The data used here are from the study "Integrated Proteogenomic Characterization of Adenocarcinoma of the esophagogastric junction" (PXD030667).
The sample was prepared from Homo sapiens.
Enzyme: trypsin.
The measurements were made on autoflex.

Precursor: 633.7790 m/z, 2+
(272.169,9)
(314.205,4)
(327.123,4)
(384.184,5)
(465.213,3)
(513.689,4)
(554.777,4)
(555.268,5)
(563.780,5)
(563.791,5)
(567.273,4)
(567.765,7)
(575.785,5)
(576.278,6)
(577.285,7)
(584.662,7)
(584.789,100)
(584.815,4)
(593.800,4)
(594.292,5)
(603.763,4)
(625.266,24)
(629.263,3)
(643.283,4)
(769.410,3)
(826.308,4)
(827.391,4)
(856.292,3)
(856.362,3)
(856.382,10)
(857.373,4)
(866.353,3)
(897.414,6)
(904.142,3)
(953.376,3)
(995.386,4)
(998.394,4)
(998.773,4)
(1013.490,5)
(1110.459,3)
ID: RRES(ph)QEEPR [very high]
PTMs: phosphorylation on S4
Formula: C46H80N19O21P
Precursor mass error: -6.3 ppm
Cleavages seen: 3 of 8
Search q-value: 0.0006
Protein: Epidermal growth factor receptor kinase substrate 8-like protein 2 (EPS8L2, Q9H6S3)
Position in protein: 237-245
Taxon: Homo sapiens
Neutral mass: 1265.543 Da
Fragment ions: {"parent-98^2": 584.789, "parent-17^2": 625.266, "y(7)-98": 856.382, "y(2)": 272.169, "b(7)-98": 897.414, "y(3)-17": 384.184, "b(7)": 995.386, "y(8)": 1110.459, "b(6)": 866.353}